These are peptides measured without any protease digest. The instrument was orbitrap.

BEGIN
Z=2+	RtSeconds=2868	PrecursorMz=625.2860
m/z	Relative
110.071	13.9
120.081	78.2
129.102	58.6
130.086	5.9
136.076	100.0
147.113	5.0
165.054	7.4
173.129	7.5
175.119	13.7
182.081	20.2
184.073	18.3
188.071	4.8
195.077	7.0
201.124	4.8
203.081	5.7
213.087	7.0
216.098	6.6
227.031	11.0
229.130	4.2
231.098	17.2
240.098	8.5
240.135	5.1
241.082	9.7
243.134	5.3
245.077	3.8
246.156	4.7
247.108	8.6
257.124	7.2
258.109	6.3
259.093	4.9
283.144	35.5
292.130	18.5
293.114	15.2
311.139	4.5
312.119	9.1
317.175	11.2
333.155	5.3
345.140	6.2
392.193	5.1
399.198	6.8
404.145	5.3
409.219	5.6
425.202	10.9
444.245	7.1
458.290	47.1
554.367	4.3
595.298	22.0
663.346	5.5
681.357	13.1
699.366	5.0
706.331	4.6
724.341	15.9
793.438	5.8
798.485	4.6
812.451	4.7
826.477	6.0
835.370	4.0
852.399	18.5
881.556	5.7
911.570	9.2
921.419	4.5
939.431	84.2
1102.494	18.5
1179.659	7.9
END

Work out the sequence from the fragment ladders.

The precursor is at m/z 625.2860, its charge is 2+, and its neutral mass is 1248.557 Da.

y ions read from the C-terminal end; the starting point is water plus a proton (19.018):
y1 175.119: +156.101 = R
y2 246.156: +71.037 = A
y3 409.219: +163.063 = Y
y4 595.298: +186.079 = W
y5 724.341: +129.043 = E
y6 852.399: +128.058 = Q
y7 939.431: +87.032 = S
y8 1102.494: +163.063 = Y
MH+ exceeds the last y ion by 147.07, corresponding to F

The assignment is FYSQEWYAR, and calculation gives its mass as 1248.556 Da.

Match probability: 99%
Assignments: immonium Y (136.076); y7 (939.431); immonium F (120.081); a2 (283.144); y4 (595.298); y8 (1102.494); y6 (852.399); y5 (724.341); y1 (175.119); internal QE-H2O (240.098); internal SQ (216.098); internal QE (258.109); internal SQE (345.140); y3 (409.219); y3-NH3 (392.193); y2 (246.156); y5-H2O (706.331); y7-H2O (921.419); b2 (311.139); y2-NH3 (229.130); y6-NH3 (835.370)